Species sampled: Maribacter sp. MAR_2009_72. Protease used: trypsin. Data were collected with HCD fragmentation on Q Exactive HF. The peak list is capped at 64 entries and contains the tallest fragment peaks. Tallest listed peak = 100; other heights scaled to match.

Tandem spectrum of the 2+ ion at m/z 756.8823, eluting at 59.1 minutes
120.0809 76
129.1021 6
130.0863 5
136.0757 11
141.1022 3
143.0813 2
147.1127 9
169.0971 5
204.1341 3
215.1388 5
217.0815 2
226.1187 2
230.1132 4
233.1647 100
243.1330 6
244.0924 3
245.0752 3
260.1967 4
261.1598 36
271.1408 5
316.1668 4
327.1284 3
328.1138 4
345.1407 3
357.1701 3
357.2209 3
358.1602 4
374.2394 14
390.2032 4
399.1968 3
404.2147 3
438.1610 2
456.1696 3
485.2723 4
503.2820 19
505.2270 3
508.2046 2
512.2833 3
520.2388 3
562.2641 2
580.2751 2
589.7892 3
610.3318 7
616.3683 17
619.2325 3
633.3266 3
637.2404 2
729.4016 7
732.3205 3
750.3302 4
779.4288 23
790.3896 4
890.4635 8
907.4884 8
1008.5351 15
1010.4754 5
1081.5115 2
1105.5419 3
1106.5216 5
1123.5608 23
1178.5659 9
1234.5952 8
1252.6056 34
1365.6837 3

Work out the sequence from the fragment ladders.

Precursor record: m/z 756.8823 | charge 2+ | neutral mass 1511.750 Da.

y series from the C-terminal end, starting value H2O + H+ (19.018):
y1 147.1127: +128.0949 = K
y2 260.1967: +113.0840 = L/I
y3 374.2394: +114.0427 = N
y4 503.2820: +129.0426 = E
y5 616.3683: +113.0863 = L/I
y6 779.4288: +163.0605 = Y
y7 907.4884: +128.0596 = Q
y8 1008.5351: +101.0467 = T
y9 1123.5608: +115.0257 = D
y10 1252.6056: +129.0448 = E
y11 1365.6837: +113.0781 = L/I
Spacing between the final y ion and MH+: 147.07 = F

b ladder from the N-terminus, baseline proton = 1.007:
b2 261.1598: +260.1525 = a gap that fits F + L/I (order open)
b3 390.2032: +129.0434 = E
b4 505.2270: +115.0238 = D
b? 1010.4754: +505.2484 = an unassigned stretch

The peptide in the match is FLEDTQYLENIK, at 1511.751 Da by calculation. Telling L from I takes more than these masses.

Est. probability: 99%
Peak assignments:
imm(F): 120.0809
y1-H2O: 129.1021
y1-NH3: 130.0863
imm(Y): 136.0757
y1: 147.1127
internal-LE-CO: 215.1388
internal-DT: 217.0815
internal-TQ: 230.1132
a2: 233.1647
internal-LE: 243.1330
internal-EN: 244.0924
internal-ED: 245.0752
y2: 260.1967
b2: 261.1598
internal-DTQ-H2O: 327.1284
internal-DTQ: 345.1407
internal-LED: 358.1602
y3: 374.2394
b3: 390.2032
y4-H2O: 485.2723
y4: 503.2820
b4: 505.2270
internal-DTQY: 508.2046
internal-YLEN: 520.2388
y5: 616.3683
y6: 779.4288
y7-NH3: 890.4635
y7: 907.4884
y8: 1008.5351
b8: 1010.4754
y9-H2O: 1105.5419
y9: 1123.5608
y10-H2O: 1234.5952
y10: 1252.6056
y11: 1365.6837